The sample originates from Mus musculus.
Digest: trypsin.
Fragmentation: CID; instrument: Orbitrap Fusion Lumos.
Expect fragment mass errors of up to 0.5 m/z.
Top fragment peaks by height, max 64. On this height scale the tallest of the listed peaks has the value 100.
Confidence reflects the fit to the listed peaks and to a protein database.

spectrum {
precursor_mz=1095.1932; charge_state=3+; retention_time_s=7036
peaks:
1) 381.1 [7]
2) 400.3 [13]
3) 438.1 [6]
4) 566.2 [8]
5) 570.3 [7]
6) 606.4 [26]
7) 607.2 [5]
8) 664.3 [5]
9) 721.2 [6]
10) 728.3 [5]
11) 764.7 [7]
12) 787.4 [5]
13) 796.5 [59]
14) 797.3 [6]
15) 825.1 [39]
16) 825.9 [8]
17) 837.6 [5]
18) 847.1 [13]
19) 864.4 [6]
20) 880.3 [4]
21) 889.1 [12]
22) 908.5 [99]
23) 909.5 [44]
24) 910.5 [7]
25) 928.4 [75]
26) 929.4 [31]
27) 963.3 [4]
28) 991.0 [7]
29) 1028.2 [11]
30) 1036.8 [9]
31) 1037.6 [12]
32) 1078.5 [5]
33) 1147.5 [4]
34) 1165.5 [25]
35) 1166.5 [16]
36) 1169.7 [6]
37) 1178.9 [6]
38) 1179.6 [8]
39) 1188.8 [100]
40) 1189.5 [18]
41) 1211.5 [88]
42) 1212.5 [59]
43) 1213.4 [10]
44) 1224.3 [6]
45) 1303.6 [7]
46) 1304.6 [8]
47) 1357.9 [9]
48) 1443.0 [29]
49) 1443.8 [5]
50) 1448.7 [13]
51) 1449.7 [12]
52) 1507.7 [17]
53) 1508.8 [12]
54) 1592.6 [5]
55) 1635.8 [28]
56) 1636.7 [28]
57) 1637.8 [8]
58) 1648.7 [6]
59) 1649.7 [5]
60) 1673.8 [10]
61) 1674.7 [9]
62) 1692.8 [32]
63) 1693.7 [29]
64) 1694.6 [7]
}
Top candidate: [+229.1629]-GLP[+15.9949]GPP[+15.9949]GAP[+15.9949]GPQGFQGPPGEPGEP[+15.9949]GGSGPMGPR
Confidence: very low, 35%
Fragment ions:
- b2, 400.3
- b4, 570.3
- y13++, 606.4
- y17-H2O++, 787.4
- y17++, 796.5
- y18++, 825.1
- b16++, 847.1
- y19++, 889.1
- b8, 908.5
- b8 M+1, 909.5
- y10, 928.4
- y10 M+1, 929.4
- y21++, 991.0
- b20-H2O++, 1028.2
- b20++, 1036.8
- b10, 1078.5
- b23-H2O++, 1169.7
- y25-H2O++, 1179.6
- y25++, 1188.8
- y13, 1211.5
- y13 M+1, 1212.5
- y26++, 1224.3
- b12, 1303.6
- y29++, 1357.9
- y31++, 1443.0
- b14, 1507.7
- b14 M+1, 1508.8
- b15, 1635.8
- b15 M+1, 1636.7
- y18, 1648.7
- y18 M+1, 1649.7
- b16, 1692.8
- b16 M+1, 1693.7